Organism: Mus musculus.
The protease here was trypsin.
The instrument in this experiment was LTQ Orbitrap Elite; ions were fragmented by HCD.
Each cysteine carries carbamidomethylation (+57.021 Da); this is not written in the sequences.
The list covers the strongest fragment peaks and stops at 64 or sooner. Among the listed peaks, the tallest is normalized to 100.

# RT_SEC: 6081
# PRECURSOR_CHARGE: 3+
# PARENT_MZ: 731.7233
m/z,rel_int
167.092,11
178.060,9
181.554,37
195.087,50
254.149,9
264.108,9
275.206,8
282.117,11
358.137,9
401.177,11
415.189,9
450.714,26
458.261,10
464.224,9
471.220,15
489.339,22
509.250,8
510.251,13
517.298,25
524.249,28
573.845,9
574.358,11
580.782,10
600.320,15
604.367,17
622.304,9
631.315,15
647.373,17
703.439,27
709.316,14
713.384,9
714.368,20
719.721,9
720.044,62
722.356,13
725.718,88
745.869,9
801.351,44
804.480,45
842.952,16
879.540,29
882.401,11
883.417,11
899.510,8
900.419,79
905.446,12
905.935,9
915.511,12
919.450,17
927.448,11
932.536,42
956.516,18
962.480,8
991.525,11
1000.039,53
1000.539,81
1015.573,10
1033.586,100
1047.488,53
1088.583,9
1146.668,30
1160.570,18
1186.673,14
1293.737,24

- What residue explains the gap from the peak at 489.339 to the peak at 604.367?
  Spacing 115.028 -> aspartate (D), residue mass 115.027.

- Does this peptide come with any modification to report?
  Modifications to report: none.

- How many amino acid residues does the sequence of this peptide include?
  19 residues.

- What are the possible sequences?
  GHSNIYEVFLTQTVDTLKK - very strong

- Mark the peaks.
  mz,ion
167.09,a2
195.09,b2
264.11,b3-H2O
275.21,y2
282.12,b3
401.18,b7++
450.71,b8++
458.26,y8-NH3++
489.34,y4
509.25,b5
517.30,y9++
524.25,b9++
573.85,y10++
580.78,b10++
604.37,y5
622.30,b11-H2O++
631.32,b11++
647.37,y11++
703.44,y6
725.72,p-H2O+++
745.87,b13++
801.35,b7
804.48,y7
842.95,y14++
882.40,b8-H2O
899.51,y15++
900.42,b8
915.51,y8-NH3
932.54,y8
956.52,y16++
991.53,y17-NH3++
1000.04,y17++
1000.54,y17++ M+1
1015.57,y9-H2O
1033.59,y9
1047.49,b9
1146.67,y10
1160.57,b10
1293.74,y11

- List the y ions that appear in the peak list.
  y2, y4, y5, y6, y7, y8, y9, y10, y11, y14, y15, y16 and y17.